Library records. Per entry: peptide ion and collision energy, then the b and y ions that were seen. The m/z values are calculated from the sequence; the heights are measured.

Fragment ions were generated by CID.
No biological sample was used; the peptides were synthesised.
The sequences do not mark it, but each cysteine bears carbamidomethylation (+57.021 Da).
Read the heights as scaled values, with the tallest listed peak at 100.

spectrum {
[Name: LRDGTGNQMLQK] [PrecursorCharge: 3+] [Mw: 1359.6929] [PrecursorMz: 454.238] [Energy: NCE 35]
m/e | RA [%] | annotation
138.089 | 1 | y2 2+
147.113 | 23 | y1
221.624 | 1 | b4 2+
260.152 | 2 | y4 2+
270.192 | 3 | b2
272.148 | 4 | b5 2+
275.171 | 16 | y2
300.659 | 4 | b6 2+
324.181 | 11 | y5 2+
357.680 | 17 | b7 2+
381.202 | 17 | y6 2+
385.219 | 1 | b3
388.255 | 45 | y3
409.713 | 10 | y7 2+
421.709 | 56 | b8 2+
460.237 | 1 | y8 2+
487.230 | 24 | b9 2+
488.748 | 2 | y9 2+
519.296 | 62 | y4
543.289 | 31 | b5
543.772 | 31 | b10 2+
546.261 | 4 | y10 2+
600.310 | 45 | b6
607.801 | 100 | b11 2+
624.312 | 4 | y11 2+
647.354 | 25 | y5
714.353 | 9 | b7
761.397 | 6 | y6
818.419 | 2 | y7
842.411 | 3 | b8
973.452 | 1 | b9
1086.536 | 1 | b10
}

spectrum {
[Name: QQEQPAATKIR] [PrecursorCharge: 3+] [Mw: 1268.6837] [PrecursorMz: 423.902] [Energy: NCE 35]
m/e | RA [%] | annotation
175.119 | 1 | y1
208.653 | 1 | y3 2+
257.124 | 1 | b2
259.176 | 3 | y4 2+
288.203 | 2 | y2
294.695 | 4 | y5 2+
330.214 | 2 | y6 2+
378.740 | 100 | y7 2+
386.167 | 4 | b3
416.298 | 2 | y3
442.769 | 9 | y8 2+
491.751 | 1 | b9 2+
507.291 | 22 | y9 2+
514.226 | 1 | b4
517.346 | 4 | y4
548.293 | 1 | b10 2+
571.320 | 1 | y10 2+
588.383 | 7 | y5
611.278 | 1 | b5
659.420 | 1 | y6
682.315 | 1 | b6
753.353 | 1 | b7
756.473 | 1 | y7
854.400 | 1 | b8
}

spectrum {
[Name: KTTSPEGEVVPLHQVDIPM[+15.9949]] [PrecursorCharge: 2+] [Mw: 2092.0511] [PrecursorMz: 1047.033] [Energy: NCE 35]
m/e | RA [%] | annotation
331.198 | 1 | b3
376.190 | 3 | y3
418.230 | 1 | b4
465.232 | 1 | b9 2+
491.217 | 1 | y4
515.282 | 1 | b5
533.273 | 1 | y9 2+
563.293 | 1 | b11 2+
590.285 | 1 | y5
632.342 | 1 | y11 2+
644.325 | 3 | b6
688.364 | 2 | b13 2+
696.863 | 1 | y12 2+
701.346 | 1 | b7
718.344 | 1 | y6
725.374 | 1 | y13 2+
752.394 | 5 | b14 2+
801.928 | 8 | b15 2+
830.389 | 3 | b8
838.422 | 1 | y15 2+
855.403 | 4 | y7
859.441 | 34 | b16 2+
915.983 | 100 | b17 2+
929.457 | 7 | b9
932.461 | 1 | y17 2+
964.510 | 8 | b18 2+
968.487 | 1 | y8
1028.526 | 38 | b10
1065.540 | 15 | y9
1125.579 | 1 | b11
1164.608 | 5 | y10
1238.663 | 5 | b12
1263.677 | 1 | y11
1375.722 | 6 | b13
1392.719 | 1 | y12
1449.741 | 2 | y13
1503.780 | 3 | b14
1578.783 | 1 | y14
1602.849 | 5 | b15
1675.836 | 3 | y15
1717.875 | 8 | b16
1762.868 | 1 | y16
1830.960 | 30 | b17
1863.916 | 1 | y17
1928.012 | 1 | b18
1964.963 | 1 | y18
}